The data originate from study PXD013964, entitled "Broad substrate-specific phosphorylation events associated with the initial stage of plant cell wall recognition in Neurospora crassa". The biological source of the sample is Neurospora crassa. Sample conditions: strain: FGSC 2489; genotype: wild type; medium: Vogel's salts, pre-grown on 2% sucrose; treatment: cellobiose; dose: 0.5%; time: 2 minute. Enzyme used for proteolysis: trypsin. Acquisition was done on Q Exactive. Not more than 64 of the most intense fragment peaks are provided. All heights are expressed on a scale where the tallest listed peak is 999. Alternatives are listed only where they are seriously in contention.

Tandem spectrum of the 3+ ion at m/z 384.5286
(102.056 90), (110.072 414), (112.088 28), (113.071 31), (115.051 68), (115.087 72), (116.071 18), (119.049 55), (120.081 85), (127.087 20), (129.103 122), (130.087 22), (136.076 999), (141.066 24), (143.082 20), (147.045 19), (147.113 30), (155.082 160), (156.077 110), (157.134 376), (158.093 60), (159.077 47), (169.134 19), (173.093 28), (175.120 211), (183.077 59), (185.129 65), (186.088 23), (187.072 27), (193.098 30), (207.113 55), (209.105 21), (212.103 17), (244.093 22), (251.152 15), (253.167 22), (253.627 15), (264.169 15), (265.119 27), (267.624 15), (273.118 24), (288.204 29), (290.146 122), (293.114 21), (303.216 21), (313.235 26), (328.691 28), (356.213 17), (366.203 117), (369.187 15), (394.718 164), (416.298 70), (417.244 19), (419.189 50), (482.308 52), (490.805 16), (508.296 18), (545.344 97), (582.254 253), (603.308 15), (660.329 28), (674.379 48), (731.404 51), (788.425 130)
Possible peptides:
1. EAYGGEELRK [99%]
Modifications: none | Monoisotopic mass: 1150.5619 Da | Cleavages seen: 7 of 9 | Source protein: methionine--tRNA ligase (NCU07451, Q7SF04) | Neutral mass: 1150.564 Da
Ion assignments:
a1: 102.056
Imm-R-NH3: 112.088
y1-H2O: 129.103
y1-NH3: 130.087
Imm-Y: 136.076
y1: 147.113
a2: 173.093
b2-H2O: 183.077
internal-GGE: 244.093
y4-H2O++: 264.169
y2: 303.216
y5-H2O++: 328.691
y6++: 366.203
y7++: 394.718
y3: 416.298
y4: 545.344
y5: 674.379
y6: 731.404
y7: 788.425